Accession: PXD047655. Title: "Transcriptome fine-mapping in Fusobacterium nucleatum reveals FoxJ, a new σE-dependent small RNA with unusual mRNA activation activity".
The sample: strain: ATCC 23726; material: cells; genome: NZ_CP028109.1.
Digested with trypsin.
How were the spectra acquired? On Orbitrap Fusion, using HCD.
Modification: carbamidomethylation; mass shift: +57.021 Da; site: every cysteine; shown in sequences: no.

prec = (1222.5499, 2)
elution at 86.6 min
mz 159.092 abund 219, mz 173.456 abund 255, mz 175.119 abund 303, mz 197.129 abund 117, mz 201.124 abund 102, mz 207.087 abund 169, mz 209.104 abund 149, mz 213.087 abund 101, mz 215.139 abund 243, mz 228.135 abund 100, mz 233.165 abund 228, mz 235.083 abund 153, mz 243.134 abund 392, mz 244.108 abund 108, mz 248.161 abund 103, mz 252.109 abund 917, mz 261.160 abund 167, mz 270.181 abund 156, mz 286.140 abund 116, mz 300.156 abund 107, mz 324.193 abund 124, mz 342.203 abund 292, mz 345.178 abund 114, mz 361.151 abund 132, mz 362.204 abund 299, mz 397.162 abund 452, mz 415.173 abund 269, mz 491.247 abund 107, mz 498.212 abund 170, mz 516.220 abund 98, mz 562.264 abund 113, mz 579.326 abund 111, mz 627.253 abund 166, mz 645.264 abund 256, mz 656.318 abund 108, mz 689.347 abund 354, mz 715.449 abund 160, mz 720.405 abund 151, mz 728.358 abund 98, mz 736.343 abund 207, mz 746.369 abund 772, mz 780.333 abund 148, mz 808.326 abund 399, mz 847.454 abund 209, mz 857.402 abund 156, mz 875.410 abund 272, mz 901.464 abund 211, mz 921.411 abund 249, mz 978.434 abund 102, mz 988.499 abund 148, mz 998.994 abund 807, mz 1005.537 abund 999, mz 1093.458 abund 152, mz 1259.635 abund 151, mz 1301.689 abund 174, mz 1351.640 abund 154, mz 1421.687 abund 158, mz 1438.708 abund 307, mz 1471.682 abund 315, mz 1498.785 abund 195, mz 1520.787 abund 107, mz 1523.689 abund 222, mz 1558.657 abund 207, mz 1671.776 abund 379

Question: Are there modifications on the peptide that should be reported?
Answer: No modification to report.

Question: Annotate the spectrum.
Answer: 215.139 (LE-CO internal) | 233.165 (FL-CO internal) | 235.083 (b2-NH3) | 243.134 (LE internal) | 248.161 (y2) | 252.109 (b2) | 261.160 (FL internal) | 286.140 (LGD internal) | 300.156 (LEG internal) | 345.178 (y3-NH3) | 362.204 (y3) | 397.162 (b3-H2O) | 415.173 (b3) | 491.247 (y4) | 498.212 (b4-H2O) | 516.220 (b4) | 627.253 (b5-H2O) | 645.264 (b5) | 689.347 (y6) | 728.358 (y7-H2O) | 746.369 (y7) | 780.333 (a6) | 808.326 (b6) | 857.402 (y8-H2O) | 875.410 (y8) | 921.411 (b7) | 978.434 (b8) | 988.499 (y9) | 1093.458 (b9) | 1351.640 (y12) | 1523.689 (y14)

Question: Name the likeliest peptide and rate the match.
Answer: HNYTEYLGDESFLEGPTENTK
Reliability: near certain, 99%
Competing matches: nothing close